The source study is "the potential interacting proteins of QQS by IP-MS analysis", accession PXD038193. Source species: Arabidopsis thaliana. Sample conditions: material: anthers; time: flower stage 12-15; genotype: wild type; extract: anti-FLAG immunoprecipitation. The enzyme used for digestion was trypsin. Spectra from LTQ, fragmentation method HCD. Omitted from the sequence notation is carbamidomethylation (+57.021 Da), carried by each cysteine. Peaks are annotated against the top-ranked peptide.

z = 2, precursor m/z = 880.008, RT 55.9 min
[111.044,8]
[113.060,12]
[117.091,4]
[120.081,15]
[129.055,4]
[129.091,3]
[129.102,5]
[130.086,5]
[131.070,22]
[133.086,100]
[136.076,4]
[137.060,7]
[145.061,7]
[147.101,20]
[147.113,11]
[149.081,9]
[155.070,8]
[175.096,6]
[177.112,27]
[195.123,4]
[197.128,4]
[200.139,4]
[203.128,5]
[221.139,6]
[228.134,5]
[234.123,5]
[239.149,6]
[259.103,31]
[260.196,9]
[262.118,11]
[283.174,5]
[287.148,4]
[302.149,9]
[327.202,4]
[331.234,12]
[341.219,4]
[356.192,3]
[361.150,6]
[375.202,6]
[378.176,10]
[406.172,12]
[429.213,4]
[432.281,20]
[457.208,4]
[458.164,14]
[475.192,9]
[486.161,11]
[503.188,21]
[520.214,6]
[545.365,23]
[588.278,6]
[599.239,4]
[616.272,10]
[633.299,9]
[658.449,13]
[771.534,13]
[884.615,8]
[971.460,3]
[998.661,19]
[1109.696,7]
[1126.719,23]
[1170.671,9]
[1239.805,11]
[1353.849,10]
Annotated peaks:
* 147.113 = y(1)+
* 260.196 = y(2)+
* 331.234 = y(3)+
* 432.281 = y(4)+
* 545.365 = y(5)+
* 658.449 = y(6)+
* 771.534 = y(7)+
* 884.615 = y(8)+
* 998.661 = y(9)+
* 1126.719 = y(10)+
* 1239.805 = y(11)+
* 1353.849 = y(12)+
* 145.061 = b(2)+
* 259.103 = b(3)+
* 406.172 = b(4)+
* 520.214 = b(5)+
* 633.299 = b(6)+
* 129.102 = y(1)-H2O+
* 130.086 = y(1)-NH3+
* 1109.696 = y(10)-NH3+
* 503.188 = b(5)-NH3+
* 616.272 = b(6)-NH3+
* 971.460 = b(9)-NH3+
* 378.176 = a(4)+
* 200.139 = internal NL-CO
* 228.134 = internal NL
* 234.123 = internal NF-CO
* 262.118 = internal NF
* 341.219 = internal NLL
* 356.192 = internal NLQ
* 375.202 = internal FNL
* 120.081 = imm(F)
Putative peptide: SGNFNLQNLLILTAIK (prob. 0.99)
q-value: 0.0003 | Neutral mass: 1758.001 Da | Cleavage: one end was not made by the enzyme | Order not shown by the fragments: S1-G2